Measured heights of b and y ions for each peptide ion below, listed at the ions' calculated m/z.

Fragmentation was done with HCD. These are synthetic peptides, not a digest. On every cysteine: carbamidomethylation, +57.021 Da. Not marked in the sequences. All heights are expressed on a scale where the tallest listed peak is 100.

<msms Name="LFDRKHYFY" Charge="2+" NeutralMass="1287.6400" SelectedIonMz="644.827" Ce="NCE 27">
<mz_array>182.0812 329.1496 376.1867 457.2376 480.7561 492.2129 554.2903 588.2853 629.2719 660.3828 797.4417 960.5050 1028.4949</mz_array>
<intensity_array>86 57 7 13 46 8 100 9 15 26 32 25 8</intensity_array>
<ann>"y1" "y2" "b3" "y6(2+)" "b7(2+)" "y3" "b8(2+)" "y8(2+)" "y4" "b5" "b6" "b7" "y7"</ann>
</msms>

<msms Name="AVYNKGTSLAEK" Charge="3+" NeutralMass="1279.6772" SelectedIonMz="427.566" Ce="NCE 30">
<mz_array>147.1128 171.1128 276.1554 347.1925 417.2400 448.2191 460.2766 474.2614 555.7931 576.3140 605.3273 648.3563 705.3777 833.4727 947.5156</mz_array>
<intensity_array>37 41 12 21 28 4 4 50 100 7 16 12 80 37 9</intensity_array>
<ann>"y1" "b2" "y2" "y3" "y8(2+)" "b4" "y4" "y9(2+)" "y10(2+)" "b5" "y11(2+)" "y6" "y7" "y8" "y9"</ann>
</msms>

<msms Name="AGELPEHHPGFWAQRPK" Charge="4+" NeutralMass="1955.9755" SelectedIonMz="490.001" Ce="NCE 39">
<mz_array>129.0659 147.1128 244.1656 258.1085 400.2667 528.3253 529.6040 543.7958 567.2987 599.3624 612.3253 785.4417 793.9024 932.5101 989.5316 1086.5844 1223.6432</mz_array>
<intensity_array>42 72 32 40 10 34 7 24 9 64 21 44 14 13 24 100 14</intensity_array>
<ann>"b2" "y1" "y2" "b3" "y3" "y4" "y13(3+)" "y9(2+)" "y14(3+)" "y5" "y10(2+)" "y6" "y13(2+)" "y7" "y8" "y9" "y10"</ann>
</msms>

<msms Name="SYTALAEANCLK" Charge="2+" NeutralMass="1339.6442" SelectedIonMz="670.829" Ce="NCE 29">
<mz_array>147.1128 251.1026 260.1969 352.1503 403.1973 420.2275 423.1874 459.7393 495.2579 534.2704 536.2715 545.7817 605.3076 607.3086 627.3134 734.3502 736.3512 805.3873 918.4713 989.5084 1090.5562</mz_array>
<intensity_array>4 29 3 19 1 8 13 3 1 12 5 1 26 2 1 41 1 100 50 29 26</intensity_array>
<ann>"y1" "b2" "y2" "b3" "y7(2+)" "y3" "b4" "y8(2+)" "y9(2+)" "y4" "b5" "y10(2+)" "y5" "b6" "y11(2+)" "y6" "b7" "y7" "y8" "y9" "y10"</ann>
</msms>

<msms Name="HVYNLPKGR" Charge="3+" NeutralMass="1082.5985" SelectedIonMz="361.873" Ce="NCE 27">
<mz_array>175.1190 229.1477 232.1404 237.1346 257.6241 285.6897 342.7112 360.2354 400.1979 424.2429 457.2881 473.7771 514.2408 570.3722 627.3250 684.4152 847.4785</mz_array>
<intensity_array>4 27 10 22 1 3 2 23 13 18 100 14 53 7 9 11 2</intensity_array>
<ann>"y1" "y4(2+)" "y2" "b2" "b4(2+)" "y5(2+)" "y6(2+)" "y3" "b3" "y7(2+)" "y4" "y8(2+)" "b4" "y5" "b5" "y6" "y7"</ann>
</msms>

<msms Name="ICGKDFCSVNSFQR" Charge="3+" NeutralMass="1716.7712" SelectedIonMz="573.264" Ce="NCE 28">
<mz_array>175.1190 269.1426 274.1220 303.1775 326.1641 331.1435 361.1705 375.6983 419.2143 441.1859 450.2459 459.2384 484.7019 499.2296 534.2361 537.2780 574.2654 591.2575 634.7736 651.3209 694.3248 721.3338 722.8355 750.3893 772.3370 802.8508 837.4213 881.3644 968.3964 997.4520 1067.4648 1144.5204 1181.5078 1259.5474</mz_array>
<intensity_array>7 1 17 5 2 1 1 1 1 6 12 1 10 2 2 34 2 3 2 97 5 4 63 16 1 100 23 4 10 6 3 4 1 6</intensity_array>
<ann>"y1" "y4(2+)" "b2" "y2" "y5(2+)" "b3" "b6(2+)" "y6(2+)" "y7(2+)" "b7(2+)" "y3" "b4" "b8(2+)" "y8(2+)" "b9(2+)" "y4" "b5" "b10(2+)" "b11(2+)" "y5" "y11(2+)" "b6" "y12(2+)" "y6" "b13(2+)" "y13(2+)" "y7" "b7" "b8" "y8" "b9" "y9" "b10" "y10"</ann>
</msms>

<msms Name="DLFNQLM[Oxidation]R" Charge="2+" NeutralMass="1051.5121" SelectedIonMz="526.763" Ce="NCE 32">
<mz_array>175.1190 229.1183 322.1544 339.1736 376.1867 412.7078 435.2384 469.2498 563.2970 618.2882 677.3399 824.4083 937.4924</mz_array>
<intensity_array>52 54 25 6 6 28 39 6 50 4 100 89 4</intensity_array>
<ann>"y1" "b2" "y2" "y5(2+)" "b3" "y6(2+)" "y3" "y7(2+)" "y4" "b5" "y5" "y6" "y7"</ann>
</msms>

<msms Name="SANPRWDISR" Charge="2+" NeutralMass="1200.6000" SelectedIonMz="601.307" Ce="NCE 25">
<mz_array>159.0764 175.1190 262.1510 273.1194 375.2350 465.2512 490.2620 514.2514 522.2727 526.2732 676.3413 712.3525 827.3795 940.4636 1027.4956</mz_array>
<intensity_array>5 22 5 6 96 13 5 7 5 4 10 3 100 9 21</intensity_array>
<ann>"b2" "y1" "y2" "b3" "y3" "y7(2+)" "y4" "b9(2+)" "y8(2+)" "b5" "y5" "b6" "b7" "b8" "b9"</ann>
</msms>